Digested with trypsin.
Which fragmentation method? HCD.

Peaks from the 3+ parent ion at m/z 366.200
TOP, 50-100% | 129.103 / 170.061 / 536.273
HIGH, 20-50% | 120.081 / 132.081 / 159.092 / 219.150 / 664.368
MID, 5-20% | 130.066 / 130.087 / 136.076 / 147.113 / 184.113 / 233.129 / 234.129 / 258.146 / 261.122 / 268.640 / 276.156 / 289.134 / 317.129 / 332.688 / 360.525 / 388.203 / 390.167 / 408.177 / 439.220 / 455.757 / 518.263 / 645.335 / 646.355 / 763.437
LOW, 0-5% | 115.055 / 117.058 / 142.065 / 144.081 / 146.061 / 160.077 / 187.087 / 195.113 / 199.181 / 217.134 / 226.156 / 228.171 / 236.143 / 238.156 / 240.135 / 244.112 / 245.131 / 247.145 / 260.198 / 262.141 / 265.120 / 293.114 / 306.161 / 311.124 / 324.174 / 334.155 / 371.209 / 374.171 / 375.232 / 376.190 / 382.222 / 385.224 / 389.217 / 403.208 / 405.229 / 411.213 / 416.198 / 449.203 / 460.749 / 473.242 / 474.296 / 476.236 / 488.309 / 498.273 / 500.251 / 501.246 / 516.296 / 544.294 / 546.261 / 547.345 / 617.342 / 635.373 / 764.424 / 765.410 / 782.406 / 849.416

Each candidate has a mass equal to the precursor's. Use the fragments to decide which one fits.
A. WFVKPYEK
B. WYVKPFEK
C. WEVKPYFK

WFVKPYEK, labeled A. Matching the b and y ions to the spectrum gives 11 for A, 4 for B and 2 for C.

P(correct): 99%
Fragment ions: {"y1-18": 129.103, "y4": 536.273, "immonium W": 159.092, "immonium F": 120.081, "internal-FV-28": 219.150, "y5": 664.368, "y3": 439.220, "internal-PYE": 390.167, "precursor-17^3": 360.525, "y7^2": 455.757, "y4^2": 268.640, "y1": 147.113, "y2-18": 258.146, "y2": 276.156, "y1-17": 130.087, "internal-PY-28": 233.129, "internal-PY": 261.122, "y4-18": 518.263, "y5-18": 646.355, "y6": 763.437, "y5^2": 332.688, "immonium Y": 136.076, "internal-FV": 247.145, "a2": 306.161, "y5-17^2": 324.174, "internal-KPY": 389.217, "internal-VK": 228.171, "y6^2": 382.222, "b4-17": 544.294, "internal-YE-28": 265.120, "internal-KP": 226.156, "internal-YE": 293.114, "b2": 334.155, "a3": 405.229}